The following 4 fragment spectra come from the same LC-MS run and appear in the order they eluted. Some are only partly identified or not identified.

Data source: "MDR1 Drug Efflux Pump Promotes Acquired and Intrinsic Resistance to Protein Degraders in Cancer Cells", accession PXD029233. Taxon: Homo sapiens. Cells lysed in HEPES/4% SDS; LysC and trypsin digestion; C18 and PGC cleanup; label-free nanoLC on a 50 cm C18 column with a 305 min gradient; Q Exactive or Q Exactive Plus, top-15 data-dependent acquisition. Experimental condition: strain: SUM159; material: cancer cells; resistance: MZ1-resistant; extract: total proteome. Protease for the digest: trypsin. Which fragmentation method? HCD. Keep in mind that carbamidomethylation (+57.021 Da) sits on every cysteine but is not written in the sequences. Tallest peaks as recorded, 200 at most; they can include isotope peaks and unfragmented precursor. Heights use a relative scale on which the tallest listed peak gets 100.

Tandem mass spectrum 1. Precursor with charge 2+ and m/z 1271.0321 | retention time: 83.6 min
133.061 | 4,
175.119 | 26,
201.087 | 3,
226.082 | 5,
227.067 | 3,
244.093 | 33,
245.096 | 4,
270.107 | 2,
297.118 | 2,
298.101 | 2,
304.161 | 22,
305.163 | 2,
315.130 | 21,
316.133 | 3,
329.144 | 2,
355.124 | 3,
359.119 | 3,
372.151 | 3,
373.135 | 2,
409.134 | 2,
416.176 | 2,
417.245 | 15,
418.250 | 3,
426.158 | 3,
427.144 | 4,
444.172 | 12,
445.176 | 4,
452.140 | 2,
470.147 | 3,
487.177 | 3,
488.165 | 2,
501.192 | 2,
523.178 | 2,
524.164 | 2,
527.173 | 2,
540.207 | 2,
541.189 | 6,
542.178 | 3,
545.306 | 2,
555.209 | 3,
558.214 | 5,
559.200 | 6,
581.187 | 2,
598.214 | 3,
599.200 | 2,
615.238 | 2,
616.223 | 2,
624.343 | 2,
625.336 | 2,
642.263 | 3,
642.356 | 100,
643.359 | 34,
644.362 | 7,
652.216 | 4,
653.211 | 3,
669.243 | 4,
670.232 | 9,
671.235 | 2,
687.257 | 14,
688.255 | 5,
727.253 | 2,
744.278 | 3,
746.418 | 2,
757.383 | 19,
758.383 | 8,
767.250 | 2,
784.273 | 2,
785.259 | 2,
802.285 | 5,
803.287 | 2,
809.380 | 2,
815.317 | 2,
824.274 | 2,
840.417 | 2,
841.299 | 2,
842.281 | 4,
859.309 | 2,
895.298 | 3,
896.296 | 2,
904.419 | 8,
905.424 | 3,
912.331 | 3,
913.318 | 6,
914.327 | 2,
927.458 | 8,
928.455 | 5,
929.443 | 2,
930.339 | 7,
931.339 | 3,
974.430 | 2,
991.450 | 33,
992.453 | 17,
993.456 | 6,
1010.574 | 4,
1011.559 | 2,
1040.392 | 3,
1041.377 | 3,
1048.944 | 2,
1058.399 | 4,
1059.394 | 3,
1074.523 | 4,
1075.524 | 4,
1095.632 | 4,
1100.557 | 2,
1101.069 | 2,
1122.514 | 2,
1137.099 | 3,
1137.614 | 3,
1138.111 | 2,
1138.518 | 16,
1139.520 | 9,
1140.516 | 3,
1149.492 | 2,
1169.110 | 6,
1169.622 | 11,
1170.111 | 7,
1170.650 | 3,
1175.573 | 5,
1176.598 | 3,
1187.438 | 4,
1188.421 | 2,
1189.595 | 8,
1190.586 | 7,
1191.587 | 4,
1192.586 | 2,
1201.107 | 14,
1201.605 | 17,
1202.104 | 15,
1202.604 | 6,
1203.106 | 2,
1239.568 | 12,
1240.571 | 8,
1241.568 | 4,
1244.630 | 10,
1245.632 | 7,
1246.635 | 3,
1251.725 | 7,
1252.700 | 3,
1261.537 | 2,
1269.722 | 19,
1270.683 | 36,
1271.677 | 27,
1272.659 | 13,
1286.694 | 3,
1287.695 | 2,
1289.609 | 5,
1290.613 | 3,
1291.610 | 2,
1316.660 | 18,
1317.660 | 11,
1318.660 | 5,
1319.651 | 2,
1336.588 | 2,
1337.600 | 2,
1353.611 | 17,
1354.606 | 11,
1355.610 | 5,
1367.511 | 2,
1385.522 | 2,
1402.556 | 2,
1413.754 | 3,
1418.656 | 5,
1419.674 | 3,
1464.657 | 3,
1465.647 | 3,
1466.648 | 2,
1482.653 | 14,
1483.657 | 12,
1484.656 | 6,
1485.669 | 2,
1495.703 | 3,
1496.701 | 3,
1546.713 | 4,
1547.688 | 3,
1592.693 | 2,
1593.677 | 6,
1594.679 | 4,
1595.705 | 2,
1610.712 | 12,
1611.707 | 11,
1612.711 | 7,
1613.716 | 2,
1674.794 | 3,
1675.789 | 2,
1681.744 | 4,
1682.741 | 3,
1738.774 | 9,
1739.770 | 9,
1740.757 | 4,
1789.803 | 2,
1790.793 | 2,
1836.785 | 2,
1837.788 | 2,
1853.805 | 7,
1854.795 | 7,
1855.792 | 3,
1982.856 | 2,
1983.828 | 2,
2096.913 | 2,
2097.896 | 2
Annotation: 175.119 (y1), 304.161 (y2), 417.245 (y3), 545.306 (y4), 642.356 (y5), 757.383 (y6), 904.419 (y7), 991.450 (y8), 1138.518 (y9), 1239.568 (y10), 1353.611 (y11), 1482.653 (y12), 1610.712 (y13), 1681.744 (y14), 1738.774 (y15), 1853.805 (y16), 1048.944 (y18^2), 244.093 (b2), 315.130 (b3), 444.172 (b4), 558.214 (b5), 687.257 (b6), 802.285 (b7), 859.309 (b8), 930.339 (b9), 1058.399 (b10), 1187.438 (b11), 624.343 (y5-H2O), 625.336 (y5-NH3), 840.417 (y7-CH4SO), 927.458 (y8-CH4SO), 974.430 (y8-NH3), 1074.523 (y9-CH4SO), 1175.573 (y10-CH4SO), 1289.609 (y11-CH4SO), 1336.588 (y11-NH3), 1418.656 (y12-CH4SO), 1546.713 (y13-CH4SO), 1592.693 (y13-H2O), 1593.677 (y13-NH3), 1789.803 (y16-CH4SO), 226.082 (b2-H2O), 227.067 (b2-NH3), 297.118 (b3-H2O), 298.101 (b3-NH3), 426.158 (b4-H2O), 427.144 (b4-NH3), 540.207 (b5-H2O), 541.189 (b5-NH3), 669.243 (b6-H2O), 670.232 (b6-NH3), 784.273 (b7-H2O), 785.259 (b7-NH3), 841.299 (b8-H2O), 842.281 (b8-NH3), 912.331 (b9-H2O), 913.318 (b9-NH3), 1040.392 (b10-H2O), 1041.377 (b10-NH3), 416.176 (a4), 201.087 (AE internal), 329.144 (QAE internal), 355.124 (ENE-H2O internal), 359.119 (NED internal), 372.151 (QEN internal), 373.135 (ENE internal), 488.165 (ENED internal), 245.096 (b2+i), 305.163 (y2+i), 316.133 (b3+i), 418.250 (y3+i), 445.176 (b4+i), 643.359 (y5+i), 644.362 (y5+2i), 671.235 (b6-NH3+i), 688.255 (b6+i), 758.383 (y6+i), 803.287 (b7+i), 905.424 (y7+i), 914.327 (b9-NH3+i), 928.455 (y8-CH4SO+i), 931.339 (b9+i), 992.453 (y8+i), 993.456 (y8+2i), 1059.394 (b10+i), 1075.524 (y9-CH4SO+i), 1139.520 (y9+i), 1140.516 (y9+2i), 1240.571 (y10+i), 1241.568 (y10+2i), 1290.613 (y11-CH4SO+i), 1291.610 (y11-CH4SO+2i), 1337.600 (y11-NH3+i), 1354.606 (y11+i), 1355.610 (y11+2i), 1483.657 (y12+i), 1484.656 (y12+2i), 1485.669 (y12+3i), 1594.679 (y13-NH3+i), 1611.707 (y13+i), 1612.711 (y13+2i), 1613.716 (y13+3i), 1682.741 (y14+i), 1739.770 (y15+i), 1790.793 (y16-CH4SO+i), 1854.795 (y16+i), 1855.792 (y16+2i)
Putative IDs:
  DQAENEDGAQENTFSM[Oxidation]DPQLER selected as M+1 - 90%
  QDAENEDGAQENTFSM[Oxidation]DPQLER selected as M+1 - 5%
These differ by one swap of neighbours.
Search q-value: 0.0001

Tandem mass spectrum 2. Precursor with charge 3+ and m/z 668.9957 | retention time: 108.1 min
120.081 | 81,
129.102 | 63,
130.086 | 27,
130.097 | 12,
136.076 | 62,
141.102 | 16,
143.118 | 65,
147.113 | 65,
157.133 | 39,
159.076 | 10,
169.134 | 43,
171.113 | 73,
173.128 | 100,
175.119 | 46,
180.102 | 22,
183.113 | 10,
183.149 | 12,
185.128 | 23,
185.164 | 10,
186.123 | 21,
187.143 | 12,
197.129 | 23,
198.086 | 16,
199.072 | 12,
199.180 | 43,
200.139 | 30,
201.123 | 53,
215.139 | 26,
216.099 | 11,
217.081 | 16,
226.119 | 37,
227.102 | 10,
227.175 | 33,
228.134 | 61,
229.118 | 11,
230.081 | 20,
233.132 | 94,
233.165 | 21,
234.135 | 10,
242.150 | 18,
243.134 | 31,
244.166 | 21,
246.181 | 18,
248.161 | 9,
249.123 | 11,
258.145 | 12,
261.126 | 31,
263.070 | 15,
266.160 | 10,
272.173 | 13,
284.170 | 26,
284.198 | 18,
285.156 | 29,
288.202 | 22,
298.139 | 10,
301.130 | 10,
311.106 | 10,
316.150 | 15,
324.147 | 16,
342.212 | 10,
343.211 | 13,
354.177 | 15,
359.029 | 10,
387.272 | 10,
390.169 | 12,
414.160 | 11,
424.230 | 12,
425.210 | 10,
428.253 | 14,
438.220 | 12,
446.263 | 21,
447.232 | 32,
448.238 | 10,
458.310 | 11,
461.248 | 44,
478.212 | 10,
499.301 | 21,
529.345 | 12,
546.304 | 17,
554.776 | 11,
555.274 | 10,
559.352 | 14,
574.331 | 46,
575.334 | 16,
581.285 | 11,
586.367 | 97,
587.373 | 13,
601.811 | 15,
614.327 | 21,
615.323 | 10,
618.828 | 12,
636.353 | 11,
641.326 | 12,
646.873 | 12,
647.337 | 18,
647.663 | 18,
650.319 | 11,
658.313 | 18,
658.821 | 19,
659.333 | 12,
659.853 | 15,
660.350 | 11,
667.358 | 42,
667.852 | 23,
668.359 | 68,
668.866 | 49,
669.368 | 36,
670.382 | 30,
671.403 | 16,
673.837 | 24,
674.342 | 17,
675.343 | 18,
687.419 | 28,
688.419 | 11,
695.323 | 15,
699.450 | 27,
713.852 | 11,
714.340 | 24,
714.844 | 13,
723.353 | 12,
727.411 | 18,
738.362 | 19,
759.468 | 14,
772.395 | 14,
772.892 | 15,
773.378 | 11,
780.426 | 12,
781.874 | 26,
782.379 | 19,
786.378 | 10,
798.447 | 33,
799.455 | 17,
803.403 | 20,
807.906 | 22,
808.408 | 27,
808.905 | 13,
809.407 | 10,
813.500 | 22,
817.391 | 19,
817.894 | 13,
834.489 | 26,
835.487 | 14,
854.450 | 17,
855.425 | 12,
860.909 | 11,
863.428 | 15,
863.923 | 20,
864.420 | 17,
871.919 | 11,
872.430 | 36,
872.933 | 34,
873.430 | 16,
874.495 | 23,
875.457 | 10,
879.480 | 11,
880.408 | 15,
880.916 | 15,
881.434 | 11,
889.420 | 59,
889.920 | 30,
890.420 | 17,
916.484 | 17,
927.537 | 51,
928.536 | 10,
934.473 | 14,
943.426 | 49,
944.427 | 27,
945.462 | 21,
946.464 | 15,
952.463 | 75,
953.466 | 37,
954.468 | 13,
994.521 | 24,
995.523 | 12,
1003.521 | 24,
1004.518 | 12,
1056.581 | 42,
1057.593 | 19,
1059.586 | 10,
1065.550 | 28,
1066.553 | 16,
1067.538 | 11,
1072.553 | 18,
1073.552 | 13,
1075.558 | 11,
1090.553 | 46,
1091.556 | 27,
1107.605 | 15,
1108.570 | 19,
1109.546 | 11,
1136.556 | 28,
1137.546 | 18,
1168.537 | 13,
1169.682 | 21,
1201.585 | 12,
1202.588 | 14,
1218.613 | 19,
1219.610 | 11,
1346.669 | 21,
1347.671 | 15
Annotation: 147.113 (y1), 284.170 (y2), 447.232 (y3), 546.304 (y4), 675.343 (y5), 803.403 (y6), 916.484 (y7), 1003.521 (y8), 1090.553 (y9), 1218.613 (y10), 1346.669 (y12), 673.837 (y12^2), 738.362 (y13^2), 781.874 (y14^2), 817.391 (y15^2), 860.909 (y16^2), 889.420 (y17^2), 228.134 (b2), 285.156 (b3), 129.102 (y1-H2O), 130.086 (y1-NH3), 266.160 (y2-H2O), 658.313 (y5-NH3), 786.378 (y6-NH3), 1072.553 (y9-H2O), 1201.585 (y10-NH3), 880.408 (y17-H2O^2), 354.177 (b4-H2O), 425.210 (b5-H2O), 200.139 (a2), 198.086 (GSA-H2O internal), 216.099 (GSA internal), 258.145 (IGS internal), 136.076 (imm Y), 448.238 (y3+i), 674.342 (y12^2+i), 782.379 (y14^2+i), 817.894 (y15^2+i), 880.916 (y17-H2O^2+i), 889.920 (y17^2+i), 890.420 (y17^2+2i), 1004.518 (y8+i), 1073.552 (y9-H2O+i), 1091.556 (y9+i), 1202.588 (y10-NH3+i), 1219.610 (y10+i), 1347.671 (y12+i)
Putative IDs:
  [Carbamyl]-AIGSASEGAQSSLQEVYHK - 80%
  another sequence or form - 20%

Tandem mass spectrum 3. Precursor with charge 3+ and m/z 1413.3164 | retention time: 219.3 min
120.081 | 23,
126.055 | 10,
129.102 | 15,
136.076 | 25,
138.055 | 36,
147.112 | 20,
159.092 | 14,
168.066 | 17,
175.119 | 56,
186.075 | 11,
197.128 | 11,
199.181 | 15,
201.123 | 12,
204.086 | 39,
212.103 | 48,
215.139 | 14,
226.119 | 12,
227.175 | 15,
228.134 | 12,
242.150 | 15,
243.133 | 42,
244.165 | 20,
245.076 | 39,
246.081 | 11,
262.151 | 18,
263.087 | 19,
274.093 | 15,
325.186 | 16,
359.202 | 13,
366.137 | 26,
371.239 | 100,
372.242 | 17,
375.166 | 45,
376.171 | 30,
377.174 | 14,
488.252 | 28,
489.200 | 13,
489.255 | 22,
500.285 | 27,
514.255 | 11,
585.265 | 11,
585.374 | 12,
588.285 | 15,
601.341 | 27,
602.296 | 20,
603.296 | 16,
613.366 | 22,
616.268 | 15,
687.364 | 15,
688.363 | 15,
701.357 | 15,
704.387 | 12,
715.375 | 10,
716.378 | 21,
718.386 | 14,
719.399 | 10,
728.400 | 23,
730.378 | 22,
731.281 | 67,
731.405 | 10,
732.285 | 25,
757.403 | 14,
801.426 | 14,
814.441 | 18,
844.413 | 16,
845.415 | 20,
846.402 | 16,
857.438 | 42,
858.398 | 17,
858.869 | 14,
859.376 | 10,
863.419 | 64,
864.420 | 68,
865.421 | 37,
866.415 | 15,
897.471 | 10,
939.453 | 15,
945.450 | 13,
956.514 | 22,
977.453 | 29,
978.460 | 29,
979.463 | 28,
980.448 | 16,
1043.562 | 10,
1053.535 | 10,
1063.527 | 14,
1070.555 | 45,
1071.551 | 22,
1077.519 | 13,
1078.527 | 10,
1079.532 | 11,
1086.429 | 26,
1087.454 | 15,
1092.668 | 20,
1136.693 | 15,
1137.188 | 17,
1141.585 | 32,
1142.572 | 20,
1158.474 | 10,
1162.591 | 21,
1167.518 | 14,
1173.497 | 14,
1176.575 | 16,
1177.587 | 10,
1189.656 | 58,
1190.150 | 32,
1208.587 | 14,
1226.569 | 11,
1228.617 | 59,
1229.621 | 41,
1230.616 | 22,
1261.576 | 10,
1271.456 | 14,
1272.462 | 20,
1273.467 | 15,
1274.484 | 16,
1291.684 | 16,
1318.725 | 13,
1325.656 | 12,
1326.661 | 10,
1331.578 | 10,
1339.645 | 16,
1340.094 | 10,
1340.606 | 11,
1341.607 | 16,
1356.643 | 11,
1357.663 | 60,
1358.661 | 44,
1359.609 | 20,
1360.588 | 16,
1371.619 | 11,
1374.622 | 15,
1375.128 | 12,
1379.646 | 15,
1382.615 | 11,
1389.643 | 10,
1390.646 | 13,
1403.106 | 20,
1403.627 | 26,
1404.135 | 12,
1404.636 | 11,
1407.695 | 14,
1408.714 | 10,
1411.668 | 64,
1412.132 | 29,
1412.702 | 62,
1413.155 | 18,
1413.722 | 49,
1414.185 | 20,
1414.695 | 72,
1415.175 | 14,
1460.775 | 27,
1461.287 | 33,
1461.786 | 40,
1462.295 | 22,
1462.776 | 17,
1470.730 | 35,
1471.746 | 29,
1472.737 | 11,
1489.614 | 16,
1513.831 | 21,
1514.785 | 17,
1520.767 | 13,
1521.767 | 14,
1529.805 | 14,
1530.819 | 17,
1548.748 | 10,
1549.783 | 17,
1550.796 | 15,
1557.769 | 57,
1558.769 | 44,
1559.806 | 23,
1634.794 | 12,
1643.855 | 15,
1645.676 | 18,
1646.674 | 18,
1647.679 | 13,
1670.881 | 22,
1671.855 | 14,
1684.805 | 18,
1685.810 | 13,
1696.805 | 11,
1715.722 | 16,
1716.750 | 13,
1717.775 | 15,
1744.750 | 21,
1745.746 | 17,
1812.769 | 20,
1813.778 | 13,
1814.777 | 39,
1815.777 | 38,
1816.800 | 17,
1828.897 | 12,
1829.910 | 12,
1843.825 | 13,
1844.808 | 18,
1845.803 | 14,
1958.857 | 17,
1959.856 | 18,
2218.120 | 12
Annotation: 175.119 (y1), 371.239 (y3), 500.285 (y4), 613.366 (y5), 728.400 (y6), 857.438 (y7), 956.514 (y8), 1070.555 (y9), 1141.585 (y10), 1228.617 (y11), 1357.663 (y12), 1470.730 (y13), 1557.769 (y14), 1670.881 (y15), 1828.897 (y17), 616.268 (b5), 1086.429 (b9), 1715.722 (b14), 1814.777 (b15), 1340.094 (b23^2), 1053.535 (y9-NH3), 1339.645 (y12-H2O), 1331.578 (b23-NH3^2), 120.081 (imm F), 159.092 (imm W), 372.242 (y3+i), 1071.551 (y9+i), 1229.621 (y11+i), 1230.616 (y11+2i), 1340.606 (b23^2+i), 1358.661 (y12+i), 1471.746 (y13+i), 1472.737 (y13+2i), 1558.769 (y14+i), 1815.777 (b15+i), 1829.910 (y17+i)
Putative IDs:
  RENSEDPEESWENLVSDEDFSALSLESANVEDLEPVR selected as M+2 - 98%
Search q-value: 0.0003

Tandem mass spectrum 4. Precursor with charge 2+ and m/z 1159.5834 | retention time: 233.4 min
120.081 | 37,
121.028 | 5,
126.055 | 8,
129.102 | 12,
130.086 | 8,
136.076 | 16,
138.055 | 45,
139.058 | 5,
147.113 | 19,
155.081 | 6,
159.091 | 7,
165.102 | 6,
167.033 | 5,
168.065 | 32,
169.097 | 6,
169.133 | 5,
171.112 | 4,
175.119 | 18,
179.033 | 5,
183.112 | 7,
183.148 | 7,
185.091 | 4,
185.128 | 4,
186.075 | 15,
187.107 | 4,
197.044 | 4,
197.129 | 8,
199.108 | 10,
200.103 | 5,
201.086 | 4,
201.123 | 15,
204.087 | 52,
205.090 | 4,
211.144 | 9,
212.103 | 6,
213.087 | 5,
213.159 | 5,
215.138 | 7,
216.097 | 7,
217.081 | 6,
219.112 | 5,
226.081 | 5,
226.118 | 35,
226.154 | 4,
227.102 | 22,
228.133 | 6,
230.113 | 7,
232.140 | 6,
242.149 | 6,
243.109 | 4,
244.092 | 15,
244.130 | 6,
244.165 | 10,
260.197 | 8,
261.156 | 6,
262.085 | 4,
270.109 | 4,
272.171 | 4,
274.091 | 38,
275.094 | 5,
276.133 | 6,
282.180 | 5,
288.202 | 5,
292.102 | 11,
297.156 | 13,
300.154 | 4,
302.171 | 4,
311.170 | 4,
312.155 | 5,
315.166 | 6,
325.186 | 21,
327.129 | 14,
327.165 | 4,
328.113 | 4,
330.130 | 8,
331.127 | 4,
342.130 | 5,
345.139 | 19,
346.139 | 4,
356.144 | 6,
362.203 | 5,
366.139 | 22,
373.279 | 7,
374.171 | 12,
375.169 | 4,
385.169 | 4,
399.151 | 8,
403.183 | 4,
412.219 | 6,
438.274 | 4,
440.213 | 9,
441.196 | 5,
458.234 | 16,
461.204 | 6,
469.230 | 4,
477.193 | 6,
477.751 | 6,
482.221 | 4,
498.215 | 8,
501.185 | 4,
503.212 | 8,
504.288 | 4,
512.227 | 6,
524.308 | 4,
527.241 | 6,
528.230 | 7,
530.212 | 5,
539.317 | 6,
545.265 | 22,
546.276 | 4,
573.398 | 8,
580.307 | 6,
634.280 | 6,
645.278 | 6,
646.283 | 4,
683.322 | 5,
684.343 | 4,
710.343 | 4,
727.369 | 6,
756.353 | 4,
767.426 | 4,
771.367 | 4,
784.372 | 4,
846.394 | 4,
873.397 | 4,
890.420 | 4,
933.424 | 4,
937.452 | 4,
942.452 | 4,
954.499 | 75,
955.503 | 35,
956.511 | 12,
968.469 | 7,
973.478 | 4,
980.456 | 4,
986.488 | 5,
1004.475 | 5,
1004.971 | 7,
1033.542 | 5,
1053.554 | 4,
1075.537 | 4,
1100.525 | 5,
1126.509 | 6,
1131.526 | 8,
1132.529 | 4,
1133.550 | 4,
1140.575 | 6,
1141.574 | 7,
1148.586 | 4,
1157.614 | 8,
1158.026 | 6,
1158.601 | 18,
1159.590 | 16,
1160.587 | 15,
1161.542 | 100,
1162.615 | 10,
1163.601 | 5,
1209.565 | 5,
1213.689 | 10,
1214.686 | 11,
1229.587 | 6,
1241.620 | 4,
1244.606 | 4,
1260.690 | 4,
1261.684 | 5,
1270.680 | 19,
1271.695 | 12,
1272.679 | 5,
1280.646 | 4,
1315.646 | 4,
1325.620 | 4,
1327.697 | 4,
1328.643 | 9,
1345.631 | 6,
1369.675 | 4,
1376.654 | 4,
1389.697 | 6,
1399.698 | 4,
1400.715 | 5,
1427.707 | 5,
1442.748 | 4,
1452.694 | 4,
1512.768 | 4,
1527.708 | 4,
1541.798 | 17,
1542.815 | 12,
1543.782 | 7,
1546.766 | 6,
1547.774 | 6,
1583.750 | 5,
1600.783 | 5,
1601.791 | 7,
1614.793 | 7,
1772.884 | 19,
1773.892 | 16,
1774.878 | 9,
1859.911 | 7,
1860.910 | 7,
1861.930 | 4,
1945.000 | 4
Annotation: 147.113 (y1), 261.156 (y2), 362.203 (y3), 580.307 (y5), 727.369 (y6), 1270.680 (y11), 1546.766 (y13), 1772.884 (y15), 1859.911 (y16), 244.092 (b2), 345.139 (b3), 129.102 (y1-H2O), 130.086 (y1-NH3), 244.130 (y2-NH3), 710.343 (y6-NH3), 226.081 (b2-H2O), 327.129 (b3-H2O), 328.113 (b3-NH3), 440.213 (b4-H2O), 441.196 (b4-NH3), 527.241 (b5-H2O), 528.230 (b5-NH3), 1126.509 (b10-H2O), 216.097 (a2), 302.171 (TIS internal), 374.171 (PEF internal), 461.204 (SPEF internal), 503.212 (PEFE internal), 120.081 (imm F), 346.139 (b3+i), 1271.695 (y11+i), 1547.774 (y13+i), 1773.892 (y15+i), 1860.910 (y16+i)
Putative IDs:
  QDTISPEFEPVFSLFAFTNK selected as M+1 - 99%
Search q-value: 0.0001